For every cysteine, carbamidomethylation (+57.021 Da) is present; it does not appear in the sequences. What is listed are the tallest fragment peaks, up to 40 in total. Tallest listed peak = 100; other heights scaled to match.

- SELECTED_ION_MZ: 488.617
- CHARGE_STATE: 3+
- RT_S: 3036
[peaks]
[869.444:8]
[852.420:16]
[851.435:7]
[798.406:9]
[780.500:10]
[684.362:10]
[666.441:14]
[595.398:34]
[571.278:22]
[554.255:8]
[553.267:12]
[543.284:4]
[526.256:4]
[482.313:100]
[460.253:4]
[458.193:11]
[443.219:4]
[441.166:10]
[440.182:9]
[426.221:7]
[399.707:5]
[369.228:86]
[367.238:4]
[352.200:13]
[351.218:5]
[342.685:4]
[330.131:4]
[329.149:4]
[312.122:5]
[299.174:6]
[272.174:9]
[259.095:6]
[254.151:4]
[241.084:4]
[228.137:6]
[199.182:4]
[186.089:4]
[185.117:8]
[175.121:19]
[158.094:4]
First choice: QAEEILNAILPPR
Estimated confidence: 0.99
Mods: none | Calculated mass: 1462.8144 Da | Protein: Axonemal dynein light intermediate polypeptide 1 (DNALI1, O14645) | Position in protein: 64-76 | Protein's organism: Homo sapiens | Measured neutral mass: 1462.829 Da | Order not fixed by the main ion series: Q1-E3
What each peak is: y1-NH3 (158.094), y1 (175.121), y3²⁺ (185.117), int NA (186.089), int LN (228.137), int EE-H2O (241.084), int EE (259.095), y2 (272.174), int LNA (299.174), b3-NH3 (312.122), b3 (329.149), int AEE (330.131), y3-H2O (351.218), y3-NH3 (352.200), y3 (369.228), b4-H2O (440.182), b4-NH3 (441.166), int AEEI (443.219), b4 (458.193), y4 (482.313), a5 (543.284), b5-H2O (553.267), b5-NH3 (554.255), b5 (571.278), y5 (595.398), y6 (666.441), b6 (684.362), b7 (798.406), b8-H2O (851.435), b8-NH3 (852.420), b8 (869.444)

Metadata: The sample was sourced from Homo sapiens. The digest was prepared with trypsin. Ion dissociation was performed by HCD.